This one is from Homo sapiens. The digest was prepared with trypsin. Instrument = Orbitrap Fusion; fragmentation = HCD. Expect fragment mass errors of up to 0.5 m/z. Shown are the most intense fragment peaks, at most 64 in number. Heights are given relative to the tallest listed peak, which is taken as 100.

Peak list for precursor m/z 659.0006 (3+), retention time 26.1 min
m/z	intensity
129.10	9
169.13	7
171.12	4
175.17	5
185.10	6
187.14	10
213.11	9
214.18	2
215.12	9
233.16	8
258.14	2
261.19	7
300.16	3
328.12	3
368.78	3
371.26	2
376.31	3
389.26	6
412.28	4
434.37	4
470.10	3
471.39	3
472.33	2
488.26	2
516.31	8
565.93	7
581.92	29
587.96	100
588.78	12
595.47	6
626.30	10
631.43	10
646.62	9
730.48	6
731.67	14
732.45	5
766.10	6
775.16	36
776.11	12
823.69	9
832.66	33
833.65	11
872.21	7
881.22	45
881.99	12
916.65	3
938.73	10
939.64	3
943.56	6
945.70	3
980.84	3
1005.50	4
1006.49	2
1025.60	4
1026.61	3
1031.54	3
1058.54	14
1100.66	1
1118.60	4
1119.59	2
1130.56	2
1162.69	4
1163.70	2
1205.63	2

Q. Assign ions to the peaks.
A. 261.19 y3+; 389.26 y4+; 631.43 y6+; 730.48 y7+; 434.37 y8++; 470.10 y9++; 1025.60 y10+; 1162.69 y11+; 581.92 y11++; 646.62 y12++; 731.67 y14++; 775.16 y15++; 832.66 y16++; 881.22 y17++; 587.96 y17+++; 626.30 y18+++; 215.12 b2+; 129.10 y1-H2O+; 371.26 y4-H2O+; 823.69 y16-H2O++; 187.14 a2+ or y2-NH3+; 938.73 y18++ or y9+; 1026.61 y10+ isotope; 1163.70 y11+ isotope

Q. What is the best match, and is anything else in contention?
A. VDPDSGLEHSAHVLEKGGK, very high

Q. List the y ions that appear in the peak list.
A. y3, y4, y6, y7, y8, y9, y10, y11, y12, y14, y15, y16, y17 and y18.

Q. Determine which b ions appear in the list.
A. b2.

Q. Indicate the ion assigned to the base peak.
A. Ion: y17+++. m/z: 587.96. Corresponds to the last 17 residues (PDSGLEHSAHVLEKGGK), charge 3+.